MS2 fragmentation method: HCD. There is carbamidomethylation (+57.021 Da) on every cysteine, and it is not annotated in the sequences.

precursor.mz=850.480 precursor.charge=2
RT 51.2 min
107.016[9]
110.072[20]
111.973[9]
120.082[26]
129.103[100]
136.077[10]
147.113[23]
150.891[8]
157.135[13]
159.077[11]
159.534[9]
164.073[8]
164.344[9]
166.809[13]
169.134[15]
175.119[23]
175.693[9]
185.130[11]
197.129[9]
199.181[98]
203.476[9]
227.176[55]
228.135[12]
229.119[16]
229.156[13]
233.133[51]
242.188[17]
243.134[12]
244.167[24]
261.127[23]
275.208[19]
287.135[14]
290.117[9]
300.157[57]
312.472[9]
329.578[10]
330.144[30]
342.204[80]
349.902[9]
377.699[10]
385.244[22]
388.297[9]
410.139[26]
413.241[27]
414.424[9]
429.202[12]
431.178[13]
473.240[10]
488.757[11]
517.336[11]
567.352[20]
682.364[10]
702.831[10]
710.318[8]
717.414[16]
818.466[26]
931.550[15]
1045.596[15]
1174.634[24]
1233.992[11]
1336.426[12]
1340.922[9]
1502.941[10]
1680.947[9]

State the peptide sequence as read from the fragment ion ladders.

Precursor m/z 850.480, charge 2+, neutral mass 1698.945 Da.

y series (read from the C-terminus; start 19.018, water plus a proton):
y1 147.113: +128.095 = K
y2 275.208: +128.095 = K
y3 388.297: +113.089 = L/I
y4 517.336: +129.039 = E
y6 717.414: +200.078 = maybe A + E; order not shown
y7 818.466: +101.052 = T
y8 931.550: +113.084 = L/I
y9 1045.596: +114.046 = N
y10 1174.634: +129.038 = E
Gap between the last y ion and the whole peptide (MH+): 525.32 = a gap, left open

The b ions, taken from the N-terminus, build up from a proton (1.007):
b2 227.176: +226.169 = possibly L/I + L/I
b3 342.204: +115.028 = D
b4 413.241: +71.037 = A

From b 413.241, y 1174.634 and the neutral mass: 113.09 = L/I

These steps get as far as [gap 226.169]DALENLT[gap 200.078]ELKK, leaving the gaps open. Leu and Ile weigh the same, so both are written L.

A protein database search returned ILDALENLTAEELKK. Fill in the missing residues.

226.169 = IL (calculated 226.168)
200.078 = AE (calculated 200.080)
Whole peptide: calculated 1698.940 Da, measured 1698.945.

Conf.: 99%
Annotation:
y1 147.113
y2 275.208
y3 388.297
y4 517.336
y6 717.414
y7 818.466
y8 931.550
y9 1045.596
y10 1174.634
b2 227.176
b3 342.204
b4 413.241
y1-H2O 129.103
a2 199.181
a4 385.244
int LDA 300.157
int DALE 429.202
int TAEE 431.178